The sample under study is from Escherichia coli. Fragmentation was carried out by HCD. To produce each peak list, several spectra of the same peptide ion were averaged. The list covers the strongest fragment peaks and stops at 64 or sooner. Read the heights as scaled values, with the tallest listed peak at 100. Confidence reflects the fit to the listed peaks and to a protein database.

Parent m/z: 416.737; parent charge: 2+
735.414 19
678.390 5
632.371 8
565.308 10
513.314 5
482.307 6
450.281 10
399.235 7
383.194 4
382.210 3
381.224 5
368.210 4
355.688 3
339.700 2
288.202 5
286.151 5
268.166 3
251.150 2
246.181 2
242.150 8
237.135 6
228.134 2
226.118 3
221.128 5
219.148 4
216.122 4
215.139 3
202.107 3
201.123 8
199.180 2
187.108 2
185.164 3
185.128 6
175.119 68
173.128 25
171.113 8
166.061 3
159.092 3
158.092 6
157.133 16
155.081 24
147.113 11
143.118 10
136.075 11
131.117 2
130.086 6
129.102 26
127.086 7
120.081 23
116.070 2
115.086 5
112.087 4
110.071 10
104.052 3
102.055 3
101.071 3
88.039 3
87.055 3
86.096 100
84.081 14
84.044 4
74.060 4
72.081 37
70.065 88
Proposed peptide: PGLDFKR
Confidence: confident
Alternative assignments: none
Modified residues: none; Protein match: Bifunctional purine biosynthesis protein PurH (purH, P15639)
Fragment annotation:
- Imm-P, 70.065
- Imm-K-NH3, 84.081
- Imm-L/I, 86.096
- Imm-D, 88.039
- Imm-R-NH3, 112.087
- Imm-F, 120.081
- a2, 127.086
- GL-CO internal, 143.118
- b2, 155.081
- y1-NH3, 158.092
- GL internal, 171.113
- y1, 175.119
- b3, 268.166
- y5++, 339.700
- y6++, 368.210
- b4, 383.194
- y3, 450.281
- y4, 565.308
- y5, 678.390
- y6, 735.414